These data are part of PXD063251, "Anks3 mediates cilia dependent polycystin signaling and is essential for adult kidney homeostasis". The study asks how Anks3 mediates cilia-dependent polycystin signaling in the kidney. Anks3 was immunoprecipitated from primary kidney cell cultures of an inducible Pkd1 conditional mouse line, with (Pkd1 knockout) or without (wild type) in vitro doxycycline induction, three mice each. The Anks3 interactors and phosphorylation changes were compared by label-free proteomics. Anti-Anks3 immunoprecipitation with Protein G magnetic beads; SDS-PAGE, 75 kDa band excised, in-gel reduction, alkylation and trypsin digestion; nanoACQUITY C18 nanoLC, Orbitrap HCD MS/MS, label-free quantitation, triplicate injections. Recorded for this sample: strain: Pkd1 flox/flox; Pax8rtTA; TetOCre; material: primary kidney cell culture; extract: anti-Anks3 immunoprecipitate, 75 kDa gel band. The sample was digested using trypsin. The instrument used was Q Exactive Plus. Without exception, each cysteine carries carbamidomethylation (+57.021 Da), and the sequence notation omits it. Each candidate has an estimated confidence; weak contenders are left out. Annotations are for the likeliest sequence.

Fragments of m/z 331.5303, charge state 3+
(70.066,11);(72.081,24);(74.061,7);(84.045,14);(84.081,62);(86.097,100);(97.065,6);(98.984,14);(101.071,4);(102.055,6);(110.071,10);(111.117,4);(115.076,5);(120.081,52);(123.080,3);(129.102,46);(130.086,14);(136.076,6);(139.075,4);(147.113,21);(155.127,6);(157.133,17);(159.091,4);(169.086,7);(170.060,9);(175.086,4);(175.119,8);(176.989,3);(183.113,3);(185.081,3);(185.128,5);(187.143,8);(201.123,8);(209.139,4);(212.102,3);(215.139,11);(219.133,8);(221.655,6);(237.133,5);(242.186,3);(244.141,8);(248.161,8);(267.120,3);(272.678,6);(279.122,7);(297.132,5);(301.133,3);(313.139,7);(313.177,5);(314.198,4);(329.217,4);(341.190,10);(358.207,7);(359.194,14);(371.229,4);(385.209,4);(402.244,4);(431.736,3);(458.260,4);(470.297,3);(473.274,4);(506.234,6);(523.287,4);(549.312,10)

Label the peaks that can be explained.
* 147.113 = y1
* 74.061 = y1^2
* 248.161 = y2
* 523.287 = y4
* 242.186 = b2
* 371.229 = b3
* 470.297 = b4
* 129.102 = y1-H2O
* 130.086 = y1-NH3
* 358.207 = y3-H2O
* 359.194 = y3-NH3
* 431.736 = y7-NH3^2
* 72.081 = imm(V)
* 84.045 = imm(E-H2O)
* 84.081 = imm(K-NH3)
* 86.097 = imm(L/I)
* 101.071 = imm(Q)
* 102.055 = imm(E)
* 120.081 = imm(F)

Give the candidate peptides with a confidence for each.
LKEVFQTK
Probability: 99%

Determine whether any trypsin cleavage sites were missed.
1, after K2.

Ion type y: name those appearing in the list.
y1, y2 and y4.

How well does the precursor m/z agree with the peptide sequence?
Referenced to the computed m/z of 331.5307, the error is -1.2 ppm.